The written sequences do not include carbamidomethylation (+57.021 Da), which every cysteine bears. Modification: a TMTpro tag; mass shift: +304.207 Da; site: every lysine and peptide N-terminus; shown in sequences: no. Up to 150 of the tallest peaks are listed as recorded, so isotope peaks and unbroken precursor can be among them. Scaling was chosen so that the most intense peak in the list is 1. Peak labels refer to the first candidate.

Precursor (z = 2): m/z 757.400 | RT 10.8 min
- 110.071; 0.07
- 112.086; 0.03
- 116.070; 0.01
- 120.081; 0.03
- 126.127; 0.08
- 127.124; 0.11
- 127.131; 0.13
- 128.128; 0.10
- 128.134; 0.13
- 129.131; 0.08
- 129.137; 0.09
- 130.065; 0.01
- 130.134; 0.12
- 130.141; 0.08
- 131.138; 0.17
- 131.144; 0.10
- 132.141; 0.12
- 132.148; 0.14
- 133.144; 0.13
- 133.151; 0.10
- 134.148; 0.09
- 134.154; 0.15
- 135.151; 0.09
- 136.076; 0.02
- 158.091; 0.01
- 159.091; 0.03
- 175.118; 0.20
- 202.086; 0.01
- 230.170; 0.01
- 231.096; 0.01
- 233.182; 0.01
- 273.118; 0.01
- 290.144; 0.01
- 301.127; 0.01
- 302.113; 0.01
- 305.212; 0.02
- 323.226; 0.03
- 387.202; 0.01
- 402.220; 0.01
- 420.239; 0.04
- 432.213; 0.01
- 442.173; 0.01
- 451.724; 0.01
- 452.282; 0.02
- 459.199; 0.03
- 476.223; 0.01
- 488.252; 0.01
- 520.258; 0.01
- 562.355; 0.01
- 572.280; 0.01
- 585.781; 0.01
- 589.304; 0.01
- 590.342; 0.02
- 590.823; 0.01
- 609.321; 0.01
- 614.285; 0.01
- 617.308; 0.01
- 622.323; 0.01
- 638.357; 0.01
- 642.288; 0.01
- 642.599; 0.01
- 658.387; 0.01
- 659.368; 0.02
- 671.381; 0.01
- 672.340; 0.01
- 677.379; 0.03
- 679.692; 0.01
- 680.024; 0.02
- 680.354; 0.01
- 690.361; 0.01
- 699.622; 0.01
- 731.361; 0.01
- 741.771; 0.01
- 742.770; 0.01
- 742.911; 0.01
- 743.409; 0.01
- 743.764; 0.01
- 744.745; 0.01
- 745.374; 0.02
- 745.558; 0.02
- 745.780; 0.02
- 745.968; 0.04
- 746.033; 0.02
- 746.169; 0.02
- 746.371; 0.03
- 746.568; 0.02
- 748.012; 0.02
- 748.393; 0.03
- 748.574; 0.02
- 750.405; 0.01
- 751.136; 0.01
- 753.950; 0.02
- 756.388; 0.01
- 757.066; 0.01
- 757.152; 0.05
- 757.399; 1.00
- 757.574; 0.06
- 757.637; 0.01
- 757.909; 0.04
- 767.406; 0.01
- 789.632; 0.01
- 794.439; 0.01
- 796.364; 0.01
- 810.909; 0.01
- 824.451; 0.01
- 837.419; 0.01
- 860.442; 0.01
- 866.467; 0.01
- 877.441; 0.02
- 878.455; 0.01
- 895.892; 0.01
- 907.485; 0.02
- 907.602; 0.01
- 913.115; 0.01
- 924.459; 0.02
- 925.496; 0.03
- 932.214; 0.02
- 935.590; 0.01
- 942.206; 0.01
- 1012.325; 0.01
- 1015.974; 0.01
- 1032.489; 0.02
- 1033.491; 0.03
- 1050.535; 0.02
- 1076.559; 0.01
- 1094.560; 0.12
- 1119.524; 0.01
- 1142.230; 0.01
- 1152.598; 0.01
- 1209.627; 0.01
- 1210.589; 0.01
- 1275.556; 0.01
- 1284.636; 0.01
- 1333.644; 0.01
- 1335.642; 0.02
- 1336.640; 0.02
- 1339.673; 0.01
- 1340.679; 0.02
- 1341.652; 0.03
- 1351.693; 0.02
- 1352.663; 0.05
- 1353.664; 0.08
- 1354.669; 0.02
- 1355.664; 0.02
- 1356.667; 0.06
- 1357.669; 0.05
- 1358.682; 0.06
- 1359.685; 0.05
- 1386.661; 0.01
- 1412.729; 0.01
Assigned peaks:
175.118,y1
290.144,y2
476.223,y3
589.304,y4
690.361,y5
837.419,y6
924.459,y7
1094.560,y9
420.239,b1
590.342,b3
677.379,b4
824.451,b5
925.496,b6
1339.673,b9
158.091,y1-NH3
273.118,y2-NH3
459.199,y3-NH3
572.280,y4-NH3
672.340,y5-H2O
1076.559,y9-H2O
659.368,b4-H2O
907.485,b6-H2O
562.355,a3
748.393,prec-H2O++
757.399,prec++
112.086,R-NH3 immonium
120.081,F immonium
159.091,W immonium
305.212,intact tag
126.127,tag reporter
127.124,tag reporter
127.131,tag reporter
128.128,tag reporter
128.134,tag reporter
129.131,tag reporter
129.137,tag reporter
130.134,tag reporter
130.141,tag reporter
131.138,tag reporter
131.144,tag reporter
132.141,tag reporter
132.148,tag reporter
133.144,tag reporter
133.151,tag reporter
134.148,tag reporter
134.154,tag reporter
135.151,tag reporter
1340.679,b9 M+1
Peptide: N[+0.9840]GISFTIWDR
ID confidence: 0.99
Mods: deamidation on N1
Theoretical neutral mass: 1512.7897 Da
Explained intensity: 69%
Bonds covered: 8 of 9
Source protein: Ubiquitin-like modifier-activating enzyme 6 (UBA6, A0AVT1)
Species: Homo sapiens
Precursor neutral mass: 1512.785 Da
Order not fixed by the main ion series: G2-I3

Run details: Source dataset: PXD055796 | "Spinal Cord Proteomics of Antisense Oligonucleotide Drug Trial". Sample species: Homo sapiens. Conditions of this sample: run type: fraction series; material: spinal cord tissue; extract: high-pH reversed-phase peptide fraction; fraction: 86. Proteins were subjected to digestion with trypsin. The measurements used Orbitrap Astral as the mass spectrometer and HCD for fragmentation.